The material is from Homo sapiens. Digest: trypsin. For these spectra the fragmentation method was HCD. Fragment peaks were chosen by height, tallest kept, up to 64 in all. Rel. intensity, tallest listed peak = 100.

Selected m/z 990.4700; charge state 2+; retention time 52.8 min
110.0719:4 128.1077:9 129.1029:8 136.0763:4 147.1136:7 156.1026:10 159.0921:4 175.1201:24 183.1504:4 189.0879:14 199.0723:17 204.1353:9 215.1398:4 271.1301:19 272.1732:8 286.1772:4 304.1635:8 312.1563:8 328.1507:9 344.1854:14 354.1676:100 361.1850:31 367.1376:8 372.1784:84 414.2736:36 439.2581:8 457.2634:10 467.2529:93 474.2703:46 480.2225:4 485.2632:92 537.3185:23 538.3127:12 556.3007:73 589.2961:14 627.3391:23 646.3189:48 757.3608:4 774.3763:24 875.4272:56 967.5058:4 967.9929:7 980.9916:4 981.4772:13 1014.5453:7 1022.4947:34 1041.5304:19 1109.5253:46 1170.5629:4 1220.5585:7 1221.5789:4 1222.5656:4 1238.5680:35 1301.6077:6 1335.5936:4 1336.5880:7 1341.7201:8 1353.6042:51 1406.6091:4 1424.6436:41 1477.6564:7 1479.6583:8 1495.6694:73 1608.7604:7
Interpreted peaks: y1 +R at 175.12; y2 +E at 304.16; y3 +G at 361.19; y4 +L at 474.27; y5 +D at 589.30; y6 +G at 646.32; y7 +Q at 774.38; y8 +T at 875.43; y9 +F at 1022.49; y10 +S at 1109.53; y11 +E at 1238.57; y12 +D at 1353.60; y13 +A at 1424.64; y14 +A at 1495.67; y15 +I at 1608.76; b1 +[Acetyl]-I at 156.10; b2 +D at 271.13; b3 +T at 372.18; b4 +I at 485.26; b5 +A at 556.30; b6 +A at 627.34; y11-H2O at 1220.56; y12-H2O at 1335.59; y14-H2O at 1477.66; b3-H2O at 354.17; b4-H2O at 467.25; a1 at 128.11; a3 at 344.19; int. TI at 215.14; int. TIA at 286.18
Peptide candidates:
1) [Acetyl]-IDTIAADESFTQGDLGER | 99%
Modified residues: acetylation on the N-terminus
Elemental formula: C83H130N22O34
Calculated monoisotopic mass: 1978.9120 Da
Bonds covered: 17 of 17